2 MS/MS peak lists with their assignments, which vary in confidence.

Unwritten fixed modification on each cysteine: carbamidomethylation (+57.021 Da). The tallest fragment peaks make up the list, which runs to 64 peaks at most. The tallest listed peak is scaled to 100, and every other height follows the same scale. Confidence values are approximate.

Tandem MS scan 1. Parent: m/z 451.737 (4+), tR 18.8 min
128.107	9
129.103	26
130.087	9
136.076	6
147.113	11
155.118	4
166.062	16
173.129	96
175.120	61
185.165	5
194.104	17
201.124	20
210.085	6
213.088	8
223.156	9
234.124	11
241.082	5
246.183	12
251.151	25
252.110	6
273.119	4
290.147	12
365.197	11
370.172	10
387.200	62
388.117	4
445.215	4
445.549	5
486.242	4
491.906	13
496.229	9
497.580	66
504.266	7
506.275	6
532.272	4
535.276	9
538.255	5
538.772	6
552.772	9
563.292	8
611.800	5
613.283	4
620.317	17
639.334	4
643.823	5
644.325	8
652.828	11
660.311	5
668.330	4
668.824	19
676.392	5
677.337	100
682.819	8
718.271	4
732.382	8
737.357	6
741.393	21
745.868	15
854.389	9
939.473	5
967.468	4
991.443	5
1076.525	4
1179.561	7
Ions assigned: a(2) (173.129) | y(1) (175.120) | y(3)(2+) (194.104) | b(2) (201.124) | internal-PD (213.088) | internal-IH-CO (223.156) | internal-IH (251.151) | internal-HN (252.110) | y(2)-NH3 (273.119) | y(2) (290.147) | internal-IHN (365.197) | y(3)-NH3 (370.172) | y(3) (387.200) | b(8)-H2O(2+) (445.215) | y(13)(3+) (497.580) | y(9)(2+) (506.275) | b(9)(2+) (532.272) | y(14)(3+) (535.276) | y(10)(2+) (563.292) | y(11)-NH3(2+) (611.800) | y(11)(2+) (620.317) | b(12)-H2O(2+) (643.823) | b(12)(2+) (652.828) | y(12)-H2O(2+) (668.330) | y(12)-NH3(2+) (668.824) | y(12)(2+) (677.337) | y(13)-NH3(2+) (737.357) | y(7) (741.393) | y(13)(2+) (745.868)
First choice: TVIHNNNNRPSGIPDR - 0.75; other - 0.25
Precursor neutral mass: 1802.919 Da

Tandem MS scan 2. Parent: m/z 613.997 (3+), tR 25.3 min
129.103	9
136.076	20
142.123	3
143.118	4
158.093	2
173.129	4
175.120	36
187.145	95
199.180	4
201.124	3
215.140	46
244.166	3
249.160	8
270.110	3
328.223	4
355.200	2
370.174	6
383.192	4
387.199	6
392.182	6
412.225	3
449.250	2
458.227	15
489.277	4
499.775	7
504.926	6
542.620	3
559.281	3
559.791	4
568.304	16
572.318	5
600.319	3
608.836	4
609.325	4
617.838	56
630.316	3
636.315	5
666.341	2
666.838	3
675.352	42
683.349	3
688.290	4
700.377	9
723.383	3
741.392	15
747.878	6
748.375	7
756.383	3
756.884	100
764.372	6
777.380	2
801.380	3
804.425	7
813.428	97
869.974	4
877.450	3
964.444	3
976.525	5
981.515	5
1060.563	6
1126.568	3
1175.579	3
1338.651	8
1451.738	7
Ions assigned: imm. Y (136.076) | y(1)-NH3 (158.093) | y(1) (175.120) | a(2) (187.145) | b(2) (215.140) | b(3) (328.223) | internal-PSGI (355.200) | y(3)-NH3 (370.174) | internal-GIPD (383.192) | y(3) (387.199) | internal-IYD (392.182) | y(8)(2+) (449.250) | y(9)(2+) (499.775) | y(13)(3+) (504.926) | y(14)(3+) (542.620) | y(10)-NH3(2+) (559.791) | y(10)(2+) (568.304) | y(11)-H2O(2+) (608.836) | y(11)-NH3(2+) (609.325) | y(11)(2+) (617.838) | y(12)-H2O(2+) (666.341) | y(12)-NH3(2+) (666.838) | y(12)(2+) (675.352) | y(7)-H2O (723.383) | y(7) (741.392) | y(13)-H2O(2+) (747.878) | y(13)-NH3(2+) (748.375) | y(13)(2+) (756.884) | y(14)-H2O(2+) (804.425) | y(14)(2+) (813.428) | y(15)(2+) (869.974) | y(9)-NH3 (981.515)
First choice: TLIYDVHTRPSGIPDR - 0.75; other - 0.25
Precursor neutral mass: 1838.969 Da

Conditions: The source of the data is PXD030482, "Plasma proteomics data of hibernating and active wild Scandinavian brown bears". The sample was prepared from Ursus arctos arctos. Sample details: material: blood plasma (EDTA); extract: 50K MWCO filter permeate. Protease for the digest: trypsin. Recorded with HCD fragmentation (instrument: Q Exactive HF).